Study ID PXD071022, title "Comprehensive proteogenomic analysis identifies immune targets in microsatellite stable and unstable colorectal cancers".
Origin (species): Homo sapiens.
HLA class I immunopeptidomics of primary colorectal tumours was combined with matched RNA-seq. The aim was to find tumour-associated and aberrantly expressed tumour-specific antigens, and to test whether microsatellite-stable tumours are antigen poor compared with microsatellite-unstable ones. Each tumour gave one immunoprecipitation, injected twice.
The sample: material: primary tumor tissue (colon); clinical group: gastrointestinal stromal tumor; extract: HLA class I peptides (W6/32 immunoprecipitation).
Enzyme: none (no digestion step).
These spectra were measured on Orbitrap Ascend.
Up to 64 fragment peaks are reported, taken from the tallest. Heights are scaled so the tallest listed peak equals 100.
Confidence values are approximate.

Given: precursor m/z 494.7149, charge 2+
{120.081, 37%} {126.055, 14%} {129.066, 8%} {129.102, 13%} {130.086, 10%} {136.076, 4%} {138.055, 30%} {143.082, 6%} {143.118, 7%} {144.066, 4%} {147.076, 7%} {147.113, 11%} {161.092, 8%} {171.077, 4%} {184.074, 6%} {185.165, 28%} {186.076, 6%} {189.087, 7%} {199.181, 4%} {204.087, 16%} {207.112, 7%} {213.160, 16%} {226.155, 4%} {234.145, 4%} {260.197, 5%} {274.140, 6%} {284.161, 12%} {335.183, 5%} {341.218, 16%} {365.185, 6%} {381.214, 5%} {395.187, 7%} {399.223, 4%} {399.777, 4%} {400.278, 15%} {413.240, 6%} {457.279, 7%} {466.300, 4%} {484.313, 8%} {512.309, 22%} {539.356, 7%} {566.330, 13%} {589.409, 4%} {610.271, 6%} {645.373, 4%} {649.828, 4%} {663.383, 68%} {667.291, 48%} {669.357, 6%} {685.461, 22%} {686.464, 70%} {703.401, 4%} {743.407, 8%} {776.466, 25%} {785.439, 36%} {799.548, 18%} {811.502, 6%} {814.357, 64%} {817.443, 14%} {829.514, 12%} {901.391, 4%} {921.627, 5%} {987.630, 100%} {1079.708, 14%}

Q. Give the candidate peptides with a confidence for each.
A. SSFGNMMSK - 0.99

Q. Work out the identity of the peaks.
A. y7 at 814.357; y6 at 667.291; immonium F at 120.081; y1-H2O at 129.102; y1 at 147.113; y1-NH3 at 130.086; a2 at 147.076; y3 at 365.185; y5 at 610.271; y2 at 234.145; y8 at 901.391

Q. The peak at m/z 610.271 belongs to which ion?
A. Peak m/z 610.271 -> y5: the last 5 residues (NMMSK), charge 1+.

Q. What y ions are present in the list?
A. y1, y2, y3, y5, y6, y7 and y8.

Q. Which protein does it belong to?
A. Pantothenate kinase 1 (PANK1, Q8TE04), residues 495 to 503; it is shared, with other genes numbering 1.